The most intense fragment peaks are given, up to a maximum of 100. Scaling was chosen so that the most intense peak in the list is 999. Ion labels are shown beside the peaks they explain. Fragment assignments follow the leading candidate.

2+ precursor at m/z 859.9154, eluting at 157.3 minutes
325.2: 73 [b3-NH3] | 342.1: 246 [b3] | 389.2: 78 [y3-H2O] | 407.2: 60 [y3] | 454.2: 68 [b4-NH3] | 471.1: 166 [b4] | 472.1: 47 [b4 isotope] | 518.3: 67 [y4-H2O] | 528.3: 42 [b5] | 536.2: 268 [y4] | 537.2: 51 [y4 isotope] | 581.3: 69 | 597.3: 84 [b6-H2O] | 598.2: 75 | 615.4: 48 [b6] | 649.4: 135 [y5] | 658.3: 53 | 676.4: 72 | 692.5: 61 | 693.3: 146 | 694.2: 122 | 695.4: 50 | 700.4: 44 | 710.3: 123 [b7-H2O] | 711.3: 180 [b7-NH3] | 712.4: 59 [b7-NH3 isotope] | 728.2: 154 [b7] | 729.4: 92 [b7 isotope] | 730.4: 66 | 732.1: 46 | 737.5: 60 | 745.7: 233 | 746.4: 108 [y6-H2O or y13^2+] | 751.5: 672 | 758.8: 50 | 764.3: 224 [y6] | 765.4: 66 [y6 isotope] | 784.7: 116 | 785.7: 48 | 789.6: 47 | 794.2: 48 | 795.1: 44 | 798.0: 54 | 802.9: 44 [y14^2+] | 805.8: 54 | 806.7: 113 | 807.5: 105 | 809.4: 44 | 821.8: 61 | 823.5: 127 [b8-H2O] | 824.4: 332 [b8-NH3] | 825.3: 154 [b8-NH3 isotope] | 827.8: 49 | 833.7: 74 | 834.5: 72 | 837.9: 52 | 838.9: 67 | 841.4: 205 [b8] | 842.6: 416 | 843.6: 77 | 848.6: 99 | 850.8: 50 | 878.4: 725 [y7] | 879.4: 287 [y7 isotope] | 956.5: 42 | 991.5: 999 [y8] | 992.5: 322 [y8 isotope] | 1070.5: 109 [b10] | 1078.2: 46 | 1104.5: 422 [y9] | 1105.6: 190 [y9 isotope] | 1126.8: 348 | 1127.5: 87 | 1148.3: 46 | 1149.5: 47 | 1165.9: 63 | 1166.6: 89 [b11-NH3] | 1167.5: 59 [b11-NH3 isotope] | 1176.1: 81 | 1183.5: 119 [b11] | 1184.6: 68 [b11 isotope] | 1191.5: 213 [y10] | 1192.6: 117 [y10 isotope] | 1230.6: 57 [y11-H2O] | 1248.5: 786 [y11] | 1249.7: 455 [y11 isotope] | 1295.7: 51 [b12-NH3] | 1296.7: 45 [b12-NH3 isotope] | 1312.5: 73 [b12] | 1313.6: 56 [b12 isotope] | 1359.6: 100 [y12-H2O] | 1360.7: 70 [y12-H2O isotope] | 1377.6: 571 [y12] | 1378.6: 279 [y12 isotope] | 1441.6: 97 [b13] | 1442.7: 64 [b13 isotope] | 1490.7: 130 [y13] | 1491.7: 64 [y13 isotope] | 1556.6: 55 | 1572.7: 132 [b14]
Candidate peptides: {"NNLEGSLLNDIEEMK": "near certain"}
Mods: none; Chemical formula: C71H119N19O28S; Calculated mass: 1717.8193 Da; Mass error: -1.8 ppm; Intensity explained: 70%; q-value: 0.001; Termini: one end was not made by the enzyme

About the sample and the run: The sample: organism: Bacillus subtilis; strain: 168 trp+; material: cells; extract: Arg-C digest; method: LTQ Orbitrap Elite, CID. The fragments were produced by CID. Fragment masses are of low resolution, good to about 0.5 m/z.